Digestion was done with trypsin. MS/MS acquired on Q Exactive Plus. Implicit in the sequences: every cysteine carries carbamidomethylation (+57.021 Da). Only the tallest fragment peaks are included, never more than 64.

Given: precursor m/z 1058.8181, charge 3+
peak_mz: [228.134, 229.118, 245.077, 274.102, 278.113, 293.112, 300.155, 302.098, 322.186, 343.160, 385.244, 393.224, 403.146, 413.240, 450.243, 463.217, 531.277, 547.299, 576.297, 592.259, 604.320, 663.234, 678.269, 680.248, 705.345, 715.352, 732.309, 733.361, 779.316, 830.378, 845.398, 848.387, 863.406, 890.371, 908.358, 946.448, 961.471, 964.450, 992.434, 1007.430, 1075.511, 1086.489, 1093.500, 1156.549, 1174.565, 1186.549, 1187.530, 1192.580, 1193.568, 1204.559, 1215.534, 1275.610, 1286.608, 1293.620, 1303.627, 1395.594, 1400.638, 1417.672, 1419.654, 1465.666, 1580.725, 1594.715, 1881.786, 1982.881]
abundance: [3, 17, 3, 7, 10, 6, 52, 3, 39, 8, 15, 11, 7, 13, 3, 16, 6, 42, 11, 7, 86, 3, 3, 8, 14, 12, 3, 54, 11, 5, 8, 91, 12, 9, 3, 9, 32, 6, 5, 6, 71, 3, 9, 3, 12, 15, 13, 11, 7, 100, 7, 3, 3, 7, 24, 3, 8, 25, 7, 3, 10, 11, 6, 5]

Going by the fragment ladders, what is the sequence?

The neutral mass calculated from the precursor m/z 1058.8181 and charge 3+ is 3173.432 Da.

y ladder as read from the C-terminus, with water plus a proton (19.018) as the base:
y2 322.186: +303.168 = a gap that fits F + R (order open)
y3 393.224: +71.038 = A
y4 450.243: +57.019 = G
y5 547.299: +97.056 = P
y6 604.320: +57.021 = G
y7 733.361: +129.041 = E
y8 848.387: +115.026 = D
y9 961.471: +113.084 = L/I
y10 1075.511: +114.040 = N
y11 1204.559: +129.048 = E
y12 1303.627: +99.068 = V
y13 1417.672: +114.045 = N
y14 1580.725: +163.053 = Y
y? 1982.881: +402.156 = a gap of unknown composition
MH+ minus the last y ion: 1191.56 = a gap of unknown composition

b ladder, read from the N-terminal end, beginning with a proton (1.007):
b2 229.118: +228.111 = a gap that fits D + L/I, or E + V, or M + P (order open)
b3 300.155: +71.037 = A
b4 413.240: +113.085 = L/I
b5 576.297: +163.057 = Y
b6 705.345: +129.048 = E
b8 863.406: +158.061 = a gap that fits A + S, or G + T (order open)
b9 964.450: +101.044 = T
b10 1093.500: +129.050 = E
b11 1192.580: +99.080 = V
b12 1293.620: +101.040 = T
b14 1465.666: +172.046 = a gap that fits D + G (order open)
b15 1594.715: +129.049 = E

So far the sequence reads [228.111 Da]ALYE[158.061 Da]TEVT[172.046 Da]EYNVENLDEGPGA[303.168 Da], with masses in place of the unread parts. Any L could be I.

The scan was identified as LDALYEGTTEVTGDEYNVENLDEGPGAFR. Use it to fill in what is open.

228.111: LD, 228.111 by calculation
158.061: GT, 158.069 by calculation
172.046: GD, 172.048 by calculation
303.168: FR, 303.170 by calculation
Whole peptide: calculated 3173.431 Da, measured 3173.432.

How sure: high, 99%
Annotated peaks:
internal NL	228.134
b2	229.118
internal DE	245.077
internal TGD	274.102
internal YN	278.113
internal YE	293.112
b3	300.155
internal GDE	302.098
y2	322.186
internal NVE	343.160
a4	385.244
y3	393.224
internal TGDE	403.146
b4	413.240
y4	450.243
internal DALY	463.217
y5	547.299
b5	576.297
y6	604.320
b6	705.345
y7-H2O	715.352
y7	733.361
y8-H2O	830.378
b8-H2O	845.398
y8	848.387
b8	863.406
b9-H2O	946.448
y9	961.471
b9	964.450
y10	1075.511
b10	1093.500
b11-H2O	1174.565
y11-H2O	1186.549
y11-NH3	1187.530
b11	1192.580
y11	1204.559
b12-H2O	1275.610
y12-NH3	1286.608
b12	1293.620
y12	1303.627
y13-NH3	1400.638
y13	1417.672
b14	1465.666
y14	1580.725
b15	1594.715
y18	1982.881